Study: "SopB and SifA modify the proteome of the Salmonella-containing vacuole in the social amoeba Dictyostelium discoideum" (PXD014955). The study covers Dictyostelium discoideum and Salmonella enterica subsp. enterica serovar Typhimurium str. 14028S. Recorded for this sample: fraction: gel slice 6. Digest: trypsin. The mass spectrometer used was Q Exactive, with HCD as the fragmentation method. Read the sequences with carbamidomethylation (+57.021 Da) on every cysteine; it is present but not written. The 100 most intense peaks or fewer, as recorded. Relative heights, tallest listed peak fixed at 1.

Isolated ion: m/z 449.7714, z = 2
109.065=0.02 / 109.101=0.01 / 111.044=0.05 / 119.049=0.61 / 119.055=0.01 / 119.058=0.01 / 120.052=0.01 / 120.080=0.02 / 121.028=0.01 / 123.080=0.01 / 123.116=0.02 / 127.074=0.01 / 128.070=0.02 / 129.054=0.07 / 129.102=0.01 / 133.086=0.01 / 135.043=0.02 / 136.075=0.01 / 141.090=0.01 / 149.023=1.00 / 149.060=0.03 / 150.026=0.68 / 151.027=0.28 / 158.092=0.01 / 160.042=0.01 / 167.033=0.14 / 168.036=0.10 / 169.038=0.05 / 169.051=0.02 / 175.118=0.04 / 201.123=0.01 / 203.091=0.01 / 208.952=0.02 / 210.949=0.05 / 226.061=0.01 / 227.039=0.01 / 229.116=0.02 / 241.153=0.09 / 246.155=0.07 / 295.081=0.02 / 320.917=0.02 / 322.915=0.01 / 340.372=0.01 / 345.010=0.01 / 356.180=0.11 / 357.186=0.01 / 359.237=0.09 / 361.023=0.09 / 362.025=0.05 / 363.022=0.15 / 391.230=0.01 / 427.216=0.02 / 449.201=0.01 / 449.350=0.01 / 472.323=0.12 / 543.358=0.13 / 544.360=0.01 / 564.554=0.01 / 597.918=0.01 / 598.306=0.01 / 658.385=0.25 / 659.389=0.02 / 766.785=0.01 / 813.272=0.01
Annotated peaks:
ion	m/z
y1+ +R	175.118
y2+ +A	246.155
y3+ +I	359.237
y4+ +L	472.323
y5+ +A	543.358
y6+ +D	658.385
b1+ +[Formyl]-V	128.070
b2+ +L	241.153
b3+ +D	356.180
b4+ +A	427.216
y1-NH3+	158.092
b3+ iso1	357.186
y5+ iso1	544.360
y6+ iso1	659.389
Ranking:
1. [Formyl]-VLDALIAR [fairly confident]
Mods: formylation on the N-terminus
Chemical formula: C40H71N11O12
Explained intensity: 21%
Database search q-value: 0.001
Source protein: Aspartate aminotransferase, cytoplasmic (aatB, Q54SF7)
Residues: 363-370
Species: Dictyostelium discoideum
Neutral mass: 897.528 Da
Order taken from the database: none